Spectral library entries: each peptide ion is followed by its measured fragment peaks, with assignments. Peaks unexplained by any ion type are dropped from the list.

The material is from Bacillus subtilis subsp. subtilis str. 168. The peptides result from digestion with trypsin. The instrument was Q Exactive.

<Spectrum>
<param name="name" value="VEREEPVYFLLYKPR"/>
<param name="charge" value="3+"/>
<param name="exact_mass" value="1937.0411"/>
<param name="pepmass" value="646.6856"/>
<ms2>
<ion mass="102.0557" height="120" ann="imm. E"/>
<ion mass="120.0812" height="916" ann="imm. F"/>
<ion mass="136.0759" height="1000" ann="imm. Y"/>
<ion mass="169.1343" height="134" ann="PV-CO internal"/>
<ion mass="175.1195" height="291" ann="y1"/>
<ion mass="197.1288" height="163" ann="PV internal"/>
<ion mass="201.1243" height="500" ann="a2"/>
<ion mass="272.1708" height="271" ann="y2"/>
<ion mass="400.2697" height="182" ann="y3"/>
<ion mass="563.3322" height="493" ann="y4"/>
<ion mass="676.4122" height="382" ann="y5"/>
<ion mass="679.3599" height="570" ann="b11-H2O++"/>
<ion mass="789.5042" height="230" ann="y6"/>
<ion mass="839.4305" height="221" ann="b7"/>
<ion mass="936.5737" height="170" ann="y7"/>
<ion mass="1002.4980" height="271" ann="b8"/>
</ms2>
</Spectrum>
Match confidence: 99%

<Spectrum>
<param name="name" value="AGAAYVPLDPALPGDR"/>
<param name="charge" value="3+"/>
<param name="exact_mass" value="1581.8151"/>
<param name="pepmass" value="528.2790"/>
<ms2>
<ion mass="101.0711" height="48" ann="a2"/>
<ion mass="129.0658" height="146" ann="b2"/>
<ion mass="136.0754" height="181" ann="imm. Y"/>
<ion mass="175.1194" height="282" ann="y1"/>
<ion mass="200.1034" height="169" ann="b3"/>
<ion mass="271.1393" height="116" ann="b4"/>
<ion mass="282.1830" height="50" ann="PAL internal"/>
<ion mass="306.1451" height="44" ann="AAY internal"/>
<ion mass="326.1701" height="409" ann="PLD internal"/>
<ion mass="347.1674" height="82" ann="y3"/>
<ion mass="427.1934" height="76" ann="y4-NH3"/>
<ion mass="434.2023" height="96" ann="b5"/>
<ion mass="444.2199" height="1000" ann="y4"/>
<ion mass="505.2781" height="49" ann="a6"/>
<ion mass="533.2703" height="64" ann="b6"/>
<ion mass="557.3021" height="130" ann="y5"/>
<ion mass="628.3348" height="49" ann="y6"/>
<ion mass="725.3944" height="517" ann="y7"/>
<ion mass="840.4268" height="51" ann="y8"/>
</ms2>
</Spectrum>
Match confidence: 99%

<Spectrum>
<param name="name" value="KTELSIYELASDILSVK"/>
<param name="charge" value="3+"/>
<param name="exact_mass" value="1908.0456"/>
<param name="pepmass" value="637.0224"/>
<ms2>
<ion mass="102.0553" height="182" ann="imm. E"/>
<ion mass="129.1024" height="229" ann="y1-H2O"/>
<ion mass="136.0760" height="1000" ann="imm. Y"/>
<ion mass="147.1125" height="205" ann="y1"/>
<ion mass="333.2125" height="179" ann="y3"/>
<ion mass="446.2955" height="116" ann="y4"/>
<ion mass="672.3931" height="176" ann="b6"/>
<ion mass="674.4066" height="121" ann="y6"/>
<ion mass="761.4368" height="165" ann="y7"/>
<ion mass="832.4841" height="256" ann="y8"/>
<ion mass="835.4584" height="98" ann="b7"/>
<ion mass="945.5682" height="82" ann="y9"/>
<ion mass="964.4945" height="313" ann="b8"/>
</ms2>
</Spectrum>
Match confidence: 99%